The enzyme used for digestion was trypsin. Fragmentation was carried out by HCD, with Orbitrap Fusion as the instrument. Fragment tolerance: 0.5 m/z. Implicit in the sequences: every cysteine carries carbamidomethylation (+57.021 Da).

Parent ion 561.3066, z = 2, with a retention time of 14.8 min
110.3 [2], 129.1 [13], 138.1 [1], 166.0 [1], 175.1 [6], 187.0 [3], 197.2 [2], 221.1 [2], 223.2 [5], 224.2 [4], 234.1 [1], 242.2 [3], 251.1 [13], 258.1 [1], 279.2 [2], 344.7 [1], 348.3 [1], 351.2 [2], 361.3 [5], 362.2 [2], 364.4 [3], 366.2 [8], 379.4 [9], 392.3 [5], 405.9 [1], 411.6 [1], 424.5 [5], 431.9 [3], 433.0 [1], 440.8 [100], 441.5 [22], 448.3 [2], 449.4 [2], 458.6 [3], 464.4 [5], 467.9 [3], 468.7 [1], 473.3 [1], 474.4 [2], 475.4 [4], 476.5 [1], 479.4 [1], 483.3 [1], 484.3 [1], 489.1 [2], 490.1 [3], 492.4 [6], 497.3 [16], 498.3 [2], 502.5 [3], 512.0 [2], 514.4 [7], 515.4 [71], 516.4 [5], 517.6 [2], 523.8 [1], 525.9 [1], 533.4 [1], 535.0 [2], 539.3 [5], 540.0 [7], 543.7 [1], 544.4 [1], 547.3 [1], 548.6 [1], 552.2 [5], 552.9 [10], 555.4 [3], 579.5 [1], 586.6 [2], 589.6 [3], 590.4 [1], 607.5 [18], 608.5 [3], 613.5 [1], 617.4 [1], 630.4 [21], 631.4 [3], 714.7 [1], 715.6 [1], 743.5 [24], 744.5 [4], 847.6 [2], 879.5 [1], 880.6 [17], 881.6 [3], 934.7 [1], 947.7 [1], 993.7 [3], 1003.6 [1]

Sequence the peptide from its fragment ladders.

Precursor (2+) at m/z 561.3066: neutral mass 1120.599 Da.

y fragments, read from the C-terminus, starting with one water and one proton (19.018):
y1 175.1: +156.1 = R
y ion 515.4: +340.3 = an unread stretch
y ion 630.4: +115.0 = D
y ion 743.5: +113.1 = L/I
y ion 880.6: +137.1 = H
y ion 993.7: +113.1 = L/I
Remaining mass between the last y ion and MH+: 127.9 = K/Q

b ions read from the N-terminal end; the starting point is a proton (1.007):
b2 242.2: +241.2 = a mass that would fit K/Q + L/I
b3 379.4: +137.2 = H
b4 492.4: +113.0 = L/I
b5 607.5: +115.1 = D

Combined: (K/Q)LHLD(340.3 Da)R. These steps give only the mass of each gap. Mass does not tell L from I, so L stands for either.

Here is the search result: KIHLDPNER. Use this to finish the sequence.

- PNE: calculated 340.138, observed 340.3
Its calculated mass is 1120.599 Da, and the precursor gives 1120.599.

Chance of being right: 0.99
Annotated peaks:
- 175.1: y1
- 515.4: y4
- 630.4: y5
- 743.5: y6
- 880.6: y7
- 440.8: y7++
- 993.7: y8
- 242.2: b2
- 379.4: b3
- 492.4: b4
- 607.5: b5
- 361.3: b3-H2O
- 475.4: b4-NH3
- 497.3: y4-H2O or y8++
- 476.5: b4-NH3 13C
- 516.4: y4 13C
- 608.5: b5 13C
- 631.4: y5 13C
- 744.5: y6 13C
- 881.6: y7 13C